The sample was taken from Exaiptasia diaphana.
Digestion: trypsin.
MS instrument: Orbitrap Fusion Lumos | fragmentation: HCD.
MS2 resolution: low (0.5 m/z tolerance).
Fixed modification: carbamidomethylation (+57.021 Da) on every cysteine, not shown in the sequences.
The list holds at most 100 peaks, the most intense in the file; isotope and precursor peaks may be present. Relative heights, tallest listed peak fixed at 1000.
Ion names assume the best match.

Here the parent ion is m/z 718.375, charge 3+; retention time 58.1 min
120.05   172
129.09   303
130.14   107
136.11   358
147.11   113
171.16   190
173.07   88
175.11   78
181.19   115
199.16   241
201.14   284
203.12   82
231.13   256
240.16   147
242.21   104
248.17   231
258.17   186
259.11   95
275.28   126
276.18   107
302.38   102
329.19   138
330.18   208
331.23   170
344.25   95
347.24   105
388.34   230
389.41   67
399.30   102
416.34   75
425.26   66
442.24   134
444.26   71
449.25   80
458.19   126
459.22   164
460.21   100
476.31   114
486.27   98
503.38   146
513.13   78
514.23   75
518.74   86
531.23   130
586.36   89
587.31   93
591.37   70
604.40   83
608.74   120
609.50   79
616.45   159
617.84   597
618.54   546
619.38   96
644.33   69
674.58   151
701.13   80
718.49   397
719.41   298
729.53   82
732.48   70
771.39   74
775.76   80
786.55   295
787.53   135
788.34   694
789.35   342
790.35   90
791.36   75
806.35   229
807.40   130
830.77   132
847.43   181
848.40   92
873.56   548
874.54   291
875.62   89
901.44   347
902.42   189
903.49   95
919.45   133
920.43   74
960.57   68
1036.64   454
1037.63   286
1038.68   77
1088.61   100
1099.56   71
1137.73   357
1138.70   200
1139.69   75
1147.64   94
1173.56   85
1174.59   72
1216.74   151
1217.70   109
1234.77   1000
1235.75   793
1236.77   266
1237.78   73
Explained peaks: 120.05: imm. F | 129.09: y_1-H2O | 136.11: imm. Y | 147.11: y_1 | 248.17: a_2 | 258.17: b_2-H2O or y_2-NH3 | 275.28: y_2 | 329.19: b_3-H2O | 330.18: b_3-NH3 | 347.24: b_3 | 388.34: y_3 | 389.41: y_3 iso1 | 458.19: b_4-H2O | 459.22: b_4-NH3 | 476.31: b_4 | 503.38: y_4 | 587.31: b_5-NH3 | 604.40: b_5 | 616.45: y_5 | 617.84: y_11²⁺ | 674.58: y_12²⁺ | 729.53: y_6 | 775.76: y_14²⁺ | 786.55: y_7 | 787.53: y_7 iso1 | 788.34: b_7-H2O | 789.35: b_7-H2O iso1 | 806.35: b_7 | 807.40: b_7 iso1 | 873.56: y_8 | 874.54: y_8 iso1 | 901.44: b_8-H2O | 919.45: b_8 | 920.43: b_8 iso1 | 1036.64: y_9 | 1037.63: y_9 iso1 | 1099.56: b_10-H2O | 1137.73: y_10 | 1138.70: y_10 iso1 | 1234.77: y_11 | 1235.75: y_11 iso1
Match: QFAEQSDIPTYSGLLDLKK [near certain, 99%]
Mods: none | Monoisotopic mass: 2152.1052 Da | Cleavages seen: 15 of 18